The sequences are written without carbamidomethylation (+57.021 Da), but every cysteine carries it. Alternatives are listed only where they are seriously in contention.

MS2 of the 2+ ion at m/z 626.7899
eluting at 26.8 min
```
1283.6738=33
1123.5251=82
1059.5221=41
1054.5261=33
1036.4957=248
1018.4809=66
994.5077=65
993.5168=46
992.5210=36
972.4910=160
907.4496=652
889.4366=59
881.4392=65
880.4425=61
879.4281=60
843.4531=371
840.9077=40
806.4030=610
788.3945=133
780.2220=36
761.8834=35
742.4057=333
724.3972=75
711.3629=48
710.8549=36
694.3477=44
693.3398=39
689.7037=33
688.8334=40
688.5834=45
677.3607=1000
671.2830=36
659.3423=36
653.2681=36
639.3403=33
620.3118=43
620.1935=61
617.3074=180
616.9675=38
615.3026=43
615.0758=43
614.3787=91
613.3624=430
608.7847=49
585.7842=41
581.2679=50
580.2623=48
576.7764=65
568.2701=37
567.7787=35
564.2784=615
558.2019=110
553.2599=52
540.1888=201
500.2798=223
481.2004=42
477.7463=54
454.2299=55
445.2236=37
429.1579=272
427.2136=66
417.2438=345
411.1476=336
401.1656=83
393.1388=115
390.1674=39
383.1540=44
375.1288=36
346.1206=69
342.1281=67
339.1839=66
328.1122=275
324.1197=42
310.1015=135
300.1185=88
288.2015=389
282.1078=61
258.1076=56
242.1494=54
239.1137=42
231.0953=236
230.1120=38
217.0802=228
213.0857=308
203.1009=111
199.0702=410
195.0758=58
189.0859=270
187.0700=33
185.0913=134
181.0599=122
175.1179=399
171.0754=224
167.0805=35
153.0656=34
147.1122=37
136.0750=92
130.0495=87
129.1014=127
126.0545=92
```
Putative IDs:
  ESETELM(ox)ELR (prob. 99%)
Calculated monoisotopic mass: 1251.5653 Da; Precursor mass error: -0.0 ppm; Explained intensity: 66%; Protein's organism: Caenorhabditis elegans; Observed mass: 1251.565 Da; Order not shown by the fragments: none
Annotation: [(175.1179, "y1"), (189.0859, "a2"), (199.0702, "b2-18"), (203.1009, "internal ET-28"), (213.0857, "internal ET-18"), (217.0802, "b2"), (231.0953, "internal ET"), (288.2015, "y2"), (328.1122, "b3-18"), (339.1839, "y5^2"), (346.1206, "b3"), (390.1674, "internal ELM(ox)"), (417.2438, "y3"), (429.1579, "b4-18"), (445.2236, "y7-18^2"), (454.2299, "y7^2"), (500.2798, "y4-64"), (553.2599, "y9-18^2"), (558.2019, "b5-18"), (564.2784, "y4"), (613.3624, "y5-64"), (671.2830, "b6-18"), (677.3607, "y5"), (742.4057, "y6-64"), (788.3945, "y6-18"), (806.4030, "y6"), (843.4531, "y7-64"), (889.4366, "y7-18"), (907.4496, "y7"), (972.4910, "y8-64"), (1018.4809, "y8-18"), (1036.4957, "y8"), (1059.5221, "y9-64"), (1123.5251, "y9")]

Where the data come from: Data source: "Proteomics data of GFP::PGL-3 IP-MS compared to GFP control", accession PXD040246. Sample from Caenorhabditis elegans. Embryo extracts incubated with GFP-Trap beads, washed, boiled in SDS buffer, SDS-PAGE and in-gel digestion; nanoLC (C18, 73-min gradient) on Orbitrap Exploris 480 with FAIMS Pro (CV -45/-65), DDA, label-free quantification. The sample was digested using trypsin. Measured on Orbitrap Exploris 480 (HCD).